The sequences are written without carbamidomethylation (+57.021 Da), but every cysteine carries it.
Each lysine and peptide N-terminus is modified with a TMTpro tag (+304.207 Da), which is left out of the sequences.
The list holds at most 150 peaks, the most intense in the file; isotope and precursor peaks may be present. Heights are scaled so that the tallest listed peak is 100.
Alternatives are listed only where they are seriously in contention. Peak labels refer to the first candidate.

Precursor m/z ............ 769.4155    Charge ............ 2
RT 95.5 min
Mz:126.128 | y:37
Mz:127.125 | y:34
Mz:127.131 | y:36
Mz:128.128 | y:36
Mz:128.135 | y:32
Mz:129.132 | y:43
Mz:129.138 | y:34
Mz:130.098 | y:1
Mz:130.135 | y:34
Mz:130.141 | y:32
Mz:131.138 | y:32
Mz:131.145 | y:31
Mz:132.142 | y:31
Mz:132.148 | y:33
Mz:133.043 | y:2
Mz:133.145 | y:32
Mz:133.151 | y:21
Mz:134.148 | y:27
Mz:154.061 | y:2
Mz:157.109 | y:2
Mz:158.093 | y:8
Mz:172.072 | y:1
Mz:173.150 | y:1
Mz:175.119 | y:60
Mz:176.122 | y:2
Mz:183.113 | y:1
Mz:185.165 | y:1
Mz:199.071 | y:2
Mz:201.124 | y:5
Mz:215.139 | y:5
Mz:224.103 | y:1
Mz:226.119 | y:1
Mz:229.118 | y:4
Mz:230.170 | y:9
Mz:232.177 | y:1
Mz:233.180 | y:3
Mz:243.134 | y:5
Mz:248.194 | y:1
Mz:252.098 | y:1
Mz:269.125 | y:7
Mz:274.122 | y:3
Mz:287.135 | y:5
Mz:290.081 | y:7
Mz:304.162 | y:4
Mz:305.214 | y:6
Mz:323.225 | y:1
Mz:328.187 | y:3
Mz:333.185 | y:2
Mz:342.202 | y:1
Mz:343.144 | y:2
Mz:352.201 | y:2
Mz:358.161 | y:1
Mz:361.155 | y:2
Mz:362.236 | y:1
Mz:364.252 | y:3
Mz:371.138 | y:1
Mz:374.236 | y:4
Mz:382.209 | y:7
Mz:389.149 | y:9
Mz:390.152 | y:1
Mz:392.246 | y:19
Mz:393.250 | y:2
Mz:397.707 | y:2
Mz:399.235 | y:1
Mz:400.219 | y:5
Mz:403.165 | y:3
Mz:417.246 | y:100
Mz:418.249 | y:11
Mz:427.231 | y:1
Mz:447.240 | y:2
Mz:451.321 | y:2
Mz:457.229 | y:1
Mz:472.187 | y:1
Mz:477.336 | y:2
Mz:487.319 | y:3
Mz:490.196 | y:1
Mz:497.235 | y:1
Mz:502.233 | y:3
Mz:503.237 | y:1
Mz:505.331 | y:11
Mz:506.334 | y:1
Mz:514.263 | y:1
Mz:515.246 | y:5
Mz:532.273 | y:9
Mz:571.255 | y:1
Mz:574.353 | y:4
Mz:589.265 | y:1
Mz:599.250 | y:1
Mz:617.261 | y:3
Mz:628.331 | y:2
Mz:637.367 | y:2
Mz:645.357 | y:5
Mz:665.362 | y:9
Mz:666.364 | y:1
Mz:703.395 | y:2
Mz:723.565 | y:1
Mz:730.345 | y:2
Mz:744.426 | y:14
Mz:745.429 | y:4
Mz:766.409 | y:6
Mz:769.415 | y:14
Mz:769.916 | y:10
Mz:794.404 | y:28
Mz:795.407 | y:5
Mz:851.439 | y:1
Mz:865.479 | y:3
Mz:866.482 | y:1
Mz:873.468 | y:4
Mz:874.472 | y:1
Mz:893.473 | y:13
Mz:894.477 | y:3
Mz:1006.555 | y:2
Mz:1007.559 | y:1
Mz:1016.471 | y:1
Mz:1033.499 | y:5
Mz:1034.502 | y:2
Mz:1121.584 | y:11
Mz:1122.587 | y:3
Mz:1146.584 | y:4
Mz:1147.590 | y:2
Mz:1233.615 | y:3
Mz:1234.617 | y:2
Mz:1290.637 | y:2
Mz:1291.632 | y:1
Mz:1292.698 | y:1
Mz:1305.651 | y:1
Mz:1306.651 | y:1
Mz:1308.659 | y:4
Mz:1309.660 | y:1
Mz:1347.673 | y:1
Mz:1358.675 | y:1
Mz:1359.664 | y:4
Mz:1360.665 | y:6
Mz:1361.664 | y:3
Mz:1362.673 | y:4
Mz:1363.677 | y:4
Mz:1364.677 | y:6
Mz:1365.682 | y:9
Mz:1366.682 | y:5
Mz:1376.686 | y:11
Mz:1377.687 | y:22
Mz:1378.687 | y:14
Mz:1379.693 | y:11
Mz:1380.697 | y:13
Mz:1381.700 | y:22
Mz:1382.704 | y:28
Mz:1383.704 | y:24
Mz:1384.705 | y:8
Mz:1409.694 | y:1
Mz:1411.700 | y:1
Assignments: {"175.119": "y1 +R", "304.162": "y2 +E", "417.246": "y3 +L", "532.273": "y4 +D", "645.357": "y5 +L", "744.426": "y6 +V", "873.468": "y7 +E", "1033.499": "y8 +C", "1146.584": "y9 +I", "392.246": "b1 +S", "505.331": "b2 +I", "665.362": "b3 +C", "794.404": "b4 +E", "893.473": "b5 +V", "1006.555": "b6 +L", "1121.584": "b7 +D", "157.109": "y1-H2O", "158.093": "y1-NH3", "287.135": "y2-NH3", "399.235": "y3-H2O", "400.219": "y3-NH3", "514.263": "y4-H2O", "515.246": "y4-NH3", "628.331": "y5-NH3", "1016.471": "y8-NH3", "487.319": "b2-H2O", "364.252": "a1", "477.336": "a2", "637.367": "a3", "766.409": "a4", "865.479": "a5", "769.415": "p²⁺", "201.124": "int. EV-CO", "215.139": "int. LE-CO", "229.118": "int. EV", "243.134": "int. LE", "274.122": "int. IC", "290.081": "int. CE", "328.187": "int. VLD", "342.202": "int. EVL", "358.161": "int. DLE", "371.138": "int. CEV-H2O", "389.149": "int. CEV", "403.165": "int. ICE", "457.229": "int. EVLD", "502.233": "int. ICEV", "133.043": "imm(C(cam))", "305.214": "tag ion", "126.128": "reporter", "127.125": "reporter", "127.131": "reporter", "128.128": "reporter", "128.135": "reporter", "129.132": "reporter", "129.138": "reporter", "130.135": "reporter", "130.141": "reporter", "131.138": "reporter", "131.145": "reporter", "132.142": "reporter", "132.148": "reporter", "133.145": "reporter", "133.151": "reporter", "134.148": "reporter", "176.122": "y1 13C", "390.152": "int. CEV 13C", "393.250": "b1 13C", "418.249": "y3 13C", "503.237": "int. ICEV 13C", "506.334": "b2 13C", "666.364": "b3 13C", "745.429": "y6 13C", "769.916": "p²⁺ 13C", "795.407": "b4 13C", "866.482": "a5 13C", "874.472": "y7 13C", "894.477": "b5 13C", "1007.559": "b6 13C", "1034.502": "y8 13C", "1122.587": "b7 13C", "1147.590": "y9 13C"}
Best candidate: SICEVLDLER (prob. 99%)
PTMs: only the fixed ones
Elemental formula: C59[13C]7H113N15[15N]2O22S
Calculated monoisotopic mass: 1536.8142 Da
Backbone bonds with an ion: 9 of 9
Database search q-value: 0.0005
Source protein: Protein DEK (Dek, Q7TNV0)
Residues: 163-172
Organism: Mus musculus
Measured neutral mass: 1536.816 Da

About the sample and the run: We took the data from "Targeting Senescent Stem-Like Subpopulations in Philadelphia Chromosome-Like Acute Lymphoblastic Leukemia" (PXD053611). This one is from Mus musculus. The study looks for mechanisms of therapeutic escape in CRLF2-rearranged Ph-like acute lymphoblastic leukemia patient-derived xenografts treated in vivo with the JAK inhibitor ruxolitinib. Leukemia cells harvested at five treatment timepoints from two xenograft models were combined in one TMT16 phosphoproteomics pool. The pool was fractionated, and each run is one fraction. Recorded for this sample: run type: fraction series; material: leukemia cells from xenograft; health: CRLF2-rearranged Ph-like B-cell acute lymphoblastic leukemia; treatment: ruxolitinib in vivo; extract: TiO2 phosphopeptide enrichment; mixed channels: ruxolitinib 0, 3, 7, 28, 56 days in two xenograft models; fraction: 18. Proteins were subjected to digestion with trypsin. Instrument = Q Exactive HF; fragmentation = HCD.